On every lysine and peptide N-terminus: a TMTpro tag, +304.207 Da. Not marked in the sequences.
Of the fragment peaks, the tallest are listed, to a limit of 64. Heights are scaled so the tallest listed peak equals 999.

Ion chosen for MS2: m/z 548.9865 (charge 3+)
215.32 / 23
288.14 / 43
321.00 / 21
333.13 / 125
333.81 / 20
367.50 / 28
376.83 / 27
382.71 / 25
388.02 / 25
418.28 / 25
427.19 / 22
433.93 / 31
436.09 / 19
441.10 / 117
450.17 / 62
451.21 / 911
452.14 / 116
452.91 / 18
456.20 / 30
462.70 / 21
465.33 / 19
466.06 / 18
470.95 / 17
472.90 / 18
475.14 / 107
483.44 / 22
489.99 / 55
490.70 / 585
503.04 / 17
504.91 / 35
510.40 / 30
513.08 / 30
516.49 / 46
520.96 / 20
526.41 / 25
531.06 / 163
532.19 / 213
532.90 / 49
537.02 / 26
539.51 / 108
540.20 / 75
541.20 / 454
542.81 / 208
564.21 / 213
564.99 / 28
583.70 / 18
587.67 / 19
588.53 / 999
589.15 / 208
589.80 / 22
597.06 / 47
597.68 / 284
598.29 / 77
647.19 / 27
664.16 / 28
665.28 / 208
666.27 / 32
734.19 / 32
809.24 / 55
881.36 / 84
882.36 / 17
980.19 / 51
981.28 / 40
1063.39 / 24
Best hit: AENDFVTLK - 0.99
Modified residues: only the fixed ones
Formula: C62[13C]14H123N13[15N]4O22
Monoisotopic mass: 1643.9380 Da
Mass error: -0.2 ppm
Share of listed intensity explained: 72%
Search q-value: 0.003
Protein: Keratin, type II cytoskeletal 2 epidermal (KRT2, P35908)
Position in protein: 278-286
Protein's organism: Homo sapiens
Termini: one end was not made by the enzyme
Assignments: 333.13 = y3++, 367.50 = b4++, 382.71 = y4++, 441.10 = b5++, 451.21 = y1, 452.14 = y1 isotope, 456.20 = y5++, 490.70 = b6++, 532.19 = b7-H2O++, 541.20 = b7++, 542.81 = precursor-H2O+++, 564.21 = y2, 588.53 = b8-H2O++, 597.68 = b8++, 665.28 = y3, 666.27 = y3 isotope, 734.19 = b4, 881.36 = b5, 882.36 = b5 isotope, 1063.39 = b7-H2O

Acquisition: Sample origin: Homo sapiens. Recorded for this sample: strain: THP-1; material: cells, anti-FLAG immunoprecipitate; treatment: anti-FLAG pull-down; mixed bait: parental, FLAG-KANSL2, FLAG-KANSL3, FLAG-KAT8. Proteins were subjected to digestion with trypsin. The instrument was Orbitrap Fusion Lumos, and the fragmentation method was CID. Expect fragment mass errors of up to 0.5 m/z.